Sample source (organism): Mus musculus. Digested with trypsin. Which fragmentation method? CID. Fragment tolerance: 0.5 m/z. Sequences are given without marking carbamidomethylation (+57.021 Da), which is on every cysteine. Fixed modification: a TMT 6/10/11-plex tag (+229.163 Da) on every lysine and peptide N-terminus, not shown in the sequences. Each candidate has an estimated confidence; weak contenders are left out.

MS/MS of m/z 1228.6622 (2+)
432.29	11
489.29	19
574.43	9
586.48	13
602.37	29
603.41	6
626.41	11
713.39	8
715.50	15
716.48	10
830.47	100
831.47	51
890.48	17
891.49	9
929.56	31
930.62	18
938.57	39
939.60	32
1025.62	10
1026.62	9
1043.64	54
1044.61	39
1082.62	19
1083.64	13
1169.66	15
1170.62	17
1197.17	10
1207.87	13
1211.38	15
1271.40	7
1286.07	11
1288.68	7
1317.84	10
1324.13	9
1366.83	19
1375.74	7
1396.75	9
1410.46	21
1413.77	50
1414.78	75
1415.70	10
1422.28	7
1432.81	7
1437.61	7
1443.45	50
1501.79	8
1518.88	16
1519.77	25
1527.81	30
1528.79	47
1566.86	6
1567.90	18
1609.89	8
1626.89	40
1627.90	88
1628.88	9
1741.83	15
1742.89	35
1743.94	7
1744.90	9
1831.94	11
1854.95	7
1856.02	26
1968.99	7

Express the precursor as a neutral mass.
Take the m/z, subtract 1.00728, multiply what remains by 2, and you get 2455.310 Da.

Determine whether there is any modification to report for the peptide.
No, nothing to report.

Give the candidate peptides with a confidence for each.
MAGILDVNPFSGSPQSPQLIR (very high, 99%)

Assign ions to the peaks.
830.47 = b6, 1414.78 = b12-NH3, 1043.64 = b8, 831.47 = b6 M+1, 1413.77 = y13, 1626.89 = y15, 1044.61 = b8 M+1, 938.57 = y8, 929.56 = b7, 1527.81 = y14, 602.37 = b4, 489.29 = b3, 1082.62 = y10, 930.62 = b7 M+1, 1518.88 = b13, 1169.66 = y11, 1741.83 = y16, 715.50 = b5, 1083.64 = y10 M+1, 432.29 = b2, 626.41 = y5, 1025.62 = y9 or b8-H2O, 1415.70 = b12-NH3 M+1, 1396.75 = y13-NH3, 574.43 = a4, 1744.90 = b15 M+1, 1501.79 = b13-NH3, 713.39 = y6, 1609.89 = y15-NH3, 1854.95 = y17, 1743.94 = b15, 603.41 = b4 M+1

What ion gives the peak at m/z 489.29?
m/z 489.29 is due to b3, that is, the first 3 residues (MAG), charge 1+.

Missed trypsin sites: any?
No missed cleavages.

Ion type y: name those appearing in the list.
y5, y6, y8, y10, y11, y13, y14, y15, y16 and y17.